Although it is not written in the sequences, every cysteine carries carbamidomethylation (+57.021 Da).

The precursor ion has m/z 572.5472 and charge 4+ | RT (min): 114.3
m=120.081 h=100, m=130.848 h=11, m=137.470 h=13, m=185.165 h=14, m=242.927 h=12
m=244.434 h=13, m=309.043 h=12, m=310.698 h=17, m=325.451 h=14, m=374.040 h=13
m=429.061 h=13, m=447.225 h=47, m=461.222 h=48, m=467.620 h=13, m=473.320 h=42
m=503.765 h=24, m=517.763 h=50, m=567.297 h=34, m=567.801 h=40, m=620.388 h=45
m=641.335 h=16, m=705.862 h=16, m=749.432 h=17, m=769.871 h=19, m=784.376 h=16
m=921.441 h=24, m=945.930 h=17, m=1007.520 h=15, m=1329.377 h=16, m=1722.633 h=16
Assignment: FDARFFHLVFEEEFGRIK (0.90)
PTMs: none; Calculated mass: 2286.1586 Da; Share of listed intensity explained: 63%; Protein match: Eukaryotic translation initiation factor 3 subunit I (LOC113494477, A0A7E5VK21); Species: Trichoplusia ni; Order taken from the database: F1-F6, G15-K18
Fragment annotation: 120.081 imm(F); 310.698 y5²⁺; 461.222 b7²⁺; 473.320 y4; 517.763 b8²⁺; 567.297 b9²⁺; 567.801 b9²⁺+i; 620.388 y5; 749.432 y6; 769.871 b12²⁺; 784.376 b6; 921.441 b7; 1007.520 y8

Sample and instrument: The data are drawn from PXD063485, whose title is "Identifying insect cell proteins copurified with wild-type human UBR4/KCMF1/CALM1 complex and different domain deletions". The sample under study is from Trichoplusia ni. Experimental condition: strain: High Five cells; material: purified recombinant human UBR4/KCMF1/CALM1 complex with copurified insect proteins; extract: HisTrap affinity and size-exclusion purification. The protease used was trypsin. Note that the data were acquired on Orbitrap Exploris 480 with HCD fragmentation.